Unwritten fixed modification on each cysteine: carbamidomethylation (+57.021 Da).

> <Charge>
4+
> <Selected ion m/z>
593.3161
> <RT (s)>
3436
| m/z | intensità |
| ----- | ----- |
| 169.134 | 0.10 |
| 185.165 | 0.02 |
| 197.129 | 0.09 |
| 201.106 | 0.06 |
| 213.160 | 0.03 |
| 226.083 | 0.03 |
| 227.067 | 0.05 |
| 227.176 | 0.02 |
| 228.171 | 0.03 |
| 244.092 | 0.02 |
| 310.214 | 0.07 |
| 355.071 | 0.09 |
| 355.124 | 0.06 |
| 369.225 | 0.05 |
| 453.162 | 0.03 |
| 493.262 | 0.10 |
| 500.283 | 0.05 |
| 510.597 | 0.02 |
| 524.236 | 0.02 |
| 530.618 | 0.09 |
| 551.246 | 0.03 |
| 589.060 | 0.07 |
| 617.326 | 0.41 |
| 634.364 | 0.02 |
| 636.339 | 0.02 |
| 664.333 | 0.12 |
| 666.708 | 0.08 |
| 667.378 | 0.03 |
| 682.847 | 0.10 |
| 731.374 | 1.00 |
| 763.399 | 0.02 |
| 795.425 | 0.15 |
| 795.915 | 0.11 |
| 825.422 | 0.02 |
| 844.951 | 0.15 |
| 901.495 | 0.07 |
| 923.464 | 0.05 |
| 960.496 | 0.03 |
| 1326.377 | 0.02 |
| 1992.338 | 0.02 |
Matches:
#1 QDEPVIVKPMPGRPNTQNPPR [99%]
Chemical formula: C102H168N32O31S; Intensity explained: 84%; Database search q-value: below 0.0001; Protein match: Transport and Golgi organization protein 1 homolog (Mia3, Q8BI84); Residues: 1664-1684; Observed mass: 2369.235 Da; Stretches of unproven order: Q1-D2, P11-R13, P14-N18, P19-R21
Peaks accounted for: y13++ 731.374; y11++ 617.326; y15++ 844.951; y14++ 795.425; b6-H2O 664.333; y12++ 682.847; internal-PV-CO 169.134; internal-PV 197.129; y14+++ 530.618; y18+++ 666.708; y16++ 901.495; internal-PVI 310.214; prec-NH3++++ 589.060; b3-H2O 355.124; y18++++ 500.283; b2-NH3 227.067; y3 369.225; y8 923.464; b5-H2O 551.246; b2-H2O 226.083; b4-NH3 453.162; internal-VI 213.160; internal-VK 228.171; b7-H2O 763.399; y17+++ 634.364; b2 244.092; internal-VI-CO 185.165

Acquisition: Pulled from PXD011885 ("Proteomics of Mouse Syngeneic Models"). Species: Mus musculus. Conditions of this sample: strain: F9; tumor type: teratocarcinoma; extract: membrane-enriched fraction. The protein sample was treated with trypsin for digestion. Fragmentation by HCD; spectra measured on Q Exactive.